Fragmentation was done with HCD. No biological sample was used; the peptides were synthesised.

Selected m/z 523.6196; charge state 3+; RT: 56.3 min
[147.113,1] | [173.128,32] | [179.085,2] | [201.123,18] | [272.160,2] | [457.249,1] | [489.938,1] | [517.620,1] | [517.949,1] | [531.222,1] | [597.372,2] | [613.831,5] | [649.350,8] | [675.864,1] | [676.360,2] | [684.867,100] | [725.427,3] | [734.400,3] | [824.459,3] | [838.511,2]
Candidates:
- TVAAC(cam)DLLQSLLHK (very high)
Formula: C68H117N19O21S; Calculated mass: 1567.8392 Da; Backbone bonds with an ion: 8 of 13; Neutral mass: 1567.837 Da; Order not fixed by the main ion series: C5-L7, S10-H13
Identified fragments:
[147.113,1] y1 | [173.128,32] a2 | [179.085,2] ? | [201.123,18] b2 | [272.160,2] b3 | [457.249,1] ? | [489.938,1] y13 3+ | [517.620,1] precursor-H2O 3+ | [517.949,1] precursor-NH3 3+ | [531.222,1] ? | [597.372,2] y5 | [613.831,5] y10 2+ | [649.350,8] y11 2+ | [675.864,1] y12-H2O 2+ | [676.360,2] y12-NH3 2+ | [684.867,100] y12 2+ | [725.427,3] y6 | [734.400,3] y13 2+ | [824.459,3] ? | [838.511,2] y7